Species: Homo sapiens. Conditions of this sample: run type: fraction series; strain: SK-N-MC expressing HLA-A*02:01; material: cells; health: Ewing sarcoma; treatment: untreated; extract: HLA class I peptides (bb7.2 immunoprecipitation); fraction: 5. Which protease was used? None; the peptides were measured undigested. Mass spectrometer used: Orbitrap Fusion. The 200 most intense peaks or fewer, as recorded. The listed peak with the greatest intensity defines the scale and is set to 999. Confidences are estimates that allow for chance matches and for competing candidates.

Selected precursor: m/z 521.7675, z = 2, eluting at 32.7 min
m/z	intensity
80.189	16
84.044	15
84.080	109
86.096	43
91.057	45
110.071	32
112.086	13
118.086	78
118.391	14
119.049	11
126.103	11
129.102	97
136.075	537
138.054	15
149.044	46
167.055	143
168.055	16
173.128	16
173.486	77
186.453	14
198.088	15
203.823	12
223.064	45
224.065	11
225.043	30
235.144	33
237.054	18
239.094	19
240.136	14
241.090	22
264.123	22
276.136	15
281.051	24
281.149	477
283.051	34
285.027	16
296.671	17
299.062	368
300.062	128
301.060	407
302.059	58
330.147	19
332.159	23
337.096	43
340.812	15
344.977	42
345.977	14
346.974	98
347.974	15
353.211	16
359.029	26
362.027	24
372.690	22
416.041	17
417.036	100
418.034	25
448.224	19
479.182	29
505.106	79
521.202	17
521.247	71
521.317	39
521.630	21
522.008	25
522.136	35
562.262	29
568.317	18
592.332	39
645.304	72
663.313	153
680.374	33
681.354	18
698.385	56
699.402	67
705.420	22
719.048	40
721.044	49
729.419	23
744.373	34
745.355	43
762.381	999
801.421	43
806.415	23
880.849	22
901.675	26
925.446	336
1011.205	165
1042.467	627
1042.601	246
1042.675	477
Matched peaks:
* 84.080 = K-NH3 immonium
* 118.086 = y1+
* 136.075 = Y immonium
* 276.136 = b2+
* 281.149 = y2+
* 330.147 = b3-NH3+
* 332.159 = b6++
* 372.690 = b7-H2O++
* 448.224 = b4+
* 562.262 = b5+
* 645.304 = b6-H2O+
* 663.313 = b6+
* 698.385 = b7-CH4SO+
* 744.373 = b7-H2O+
* 745.355 = b7-NH3+
* 762.381 = b7+
* 925.446 = b8+
Peptide: KM(+15.99)ATNTVYV
P(correct): 99%
Calculated mass: 1041.5165 Da
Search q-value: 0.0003
Source protein: DNA-directed RNA polymerase II subunit RPB2 (POLR2B, P30876)
Protein positions: 199-207
Measured neutral mass: 1041.520 Da